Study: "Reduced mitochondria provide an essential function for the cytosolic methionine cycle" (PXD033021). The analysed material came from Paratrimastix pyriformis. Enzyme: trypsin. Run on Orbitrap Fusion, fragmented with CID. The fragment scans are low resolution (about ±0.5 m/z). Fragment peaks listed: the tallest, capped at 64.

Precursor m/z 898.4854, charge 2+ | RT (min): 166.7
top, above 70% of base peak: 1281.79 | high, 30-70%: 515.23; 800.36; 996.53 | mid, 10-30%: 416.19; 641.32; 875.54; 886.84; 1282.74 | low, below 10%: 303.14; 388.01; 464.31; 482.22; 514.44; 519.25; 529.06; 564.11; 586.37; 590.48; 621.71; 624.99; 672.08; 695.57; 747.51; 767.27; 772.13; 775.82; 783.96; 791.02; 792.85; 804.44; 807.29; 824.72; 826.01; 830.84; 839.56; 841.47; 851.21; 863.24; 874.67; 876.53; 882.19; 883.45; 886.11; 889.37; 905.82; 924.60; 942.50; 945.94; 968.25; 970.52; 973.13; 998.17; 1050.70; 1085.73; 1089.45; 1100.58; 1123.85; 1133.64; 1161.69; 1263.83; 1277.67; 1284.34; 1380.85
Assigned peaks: b2 = 303.14 | b3 = 416.19 | b4 = 515.23 | y5 = 519.25 | y13++ = 641.32 | y15++ = 747.51 | y8 = 800.36 | b8 = 883.45 | y10 = 970.52 | b9 = 996.53 | y11 = 1085.73 | b12 = 1277.67 | y13 = 1281.79 | y13 13C = 1282.74 | y14 = 1380.85
Best hit: [+42.0106]-MEIVPVDGIPLAGSTVR (confidence 0.99)
Modifications: acetylation on the N-terminus | Calculated monoisotopic mass: 1794.9550 Da | Mass error: +0.7 ppm | Matched intensity: 63% | Bond coverage: 8 of 16